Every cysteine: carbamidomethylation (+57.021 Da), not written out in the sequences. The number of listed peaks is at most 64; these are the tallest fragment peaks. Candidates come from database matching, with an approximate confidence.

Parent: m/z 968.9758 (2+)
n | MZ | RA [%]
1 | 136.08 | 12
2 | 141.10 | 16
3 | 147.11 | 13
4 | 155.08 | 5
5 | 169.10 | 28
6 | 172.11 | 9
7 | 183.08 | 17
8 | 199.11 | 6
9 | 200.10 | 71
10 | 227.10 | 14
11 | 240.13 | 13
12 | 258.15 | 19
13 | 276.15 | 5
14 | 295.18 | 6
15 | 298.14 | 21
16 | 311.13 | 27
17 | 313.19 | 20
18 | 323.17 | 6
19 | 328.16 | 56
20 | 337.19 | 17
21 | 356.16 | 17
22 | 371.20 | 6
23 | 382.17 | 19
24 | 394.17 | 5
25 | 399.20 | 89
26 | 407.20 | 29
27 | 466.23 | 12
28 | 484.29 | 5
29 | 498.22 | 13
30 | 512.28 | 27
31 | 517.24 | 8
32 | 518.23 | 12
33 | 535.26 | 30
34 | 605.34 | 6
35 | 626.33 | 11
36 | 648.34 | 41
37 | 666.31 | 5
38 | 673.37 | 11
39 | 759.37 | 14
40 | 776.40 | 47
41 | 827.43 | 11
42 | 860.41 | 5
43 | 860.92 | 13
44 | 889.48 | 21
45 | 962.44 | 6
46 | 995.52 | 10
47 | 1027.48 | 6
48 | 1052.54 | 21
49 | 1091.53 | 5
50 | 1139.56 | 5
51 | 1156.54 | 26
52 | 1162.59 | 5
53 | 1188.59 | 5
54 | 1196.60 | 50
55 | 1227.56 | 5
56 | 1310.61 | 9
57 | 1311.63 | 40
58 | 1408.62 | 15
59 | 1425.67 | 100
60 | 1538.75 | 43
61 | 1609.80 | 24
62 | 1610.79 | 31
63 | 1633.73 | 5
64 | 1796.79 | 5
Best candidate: AQQAINDGSYIQLQMEK
Match confidence: 0.99
Mods: none
Calculated mass: 1935.9360 Da
Explained intensity: 72%
Bonds covered: 14 of 16
Observed mass: 1935.937 Da
Peak identities:
| m/z | ion |
|---|---|
| 136.08 | Imm-Y |
| 147.11 | y1 |
| 172.11 | a2 |
| 183.08 | b2-NH3 |
| 200.10 | b2 |
| 258.15 | y2-H2O |
| 276.15 | y2 |
| 311.13 | b3-NH3 |
| 313.19 | internal QAI |
| 328.16 | b3 |
| 371.20 | a4 |
| 382.17 | b4-NH3 |
| 399.20 | b4 |
| 407.20 | y3 |
| 484.29 | a5 |
| 512.28 | b5 |
| 517.24 | y4-H2O |
| 518.23 | y4-NH3 |
| 535.26 | y4 |
| 626.33 | b6 |
| 648.34 | y5 |
| 759.37 | y6-NH3 |
| 776.40 | y6 |
| 860.41 | y15-H2O++ |
| 860.92 | y15-NH3++ |
| 889.48 | y7 |
| 1052.54 | y8 |
| 1196.60 | y10 |
| 1311.63 | y11 |
| 1425.67 | y12 |
| 1538.75 | y13 |
| 1609.80 | y14 |

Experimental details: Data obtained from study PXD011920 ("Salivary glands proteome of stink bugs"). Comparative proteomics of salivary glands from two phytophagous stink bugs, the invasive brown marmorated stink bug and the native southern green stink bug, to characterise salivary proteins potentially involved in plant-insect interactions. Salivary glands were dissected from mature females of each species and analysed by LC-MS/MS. The sample: material: salivary glands (mature females); extract: soluble protein, trypsin digest. The digestion used trypsin. The spectra were recorded on Q Exactive Plus.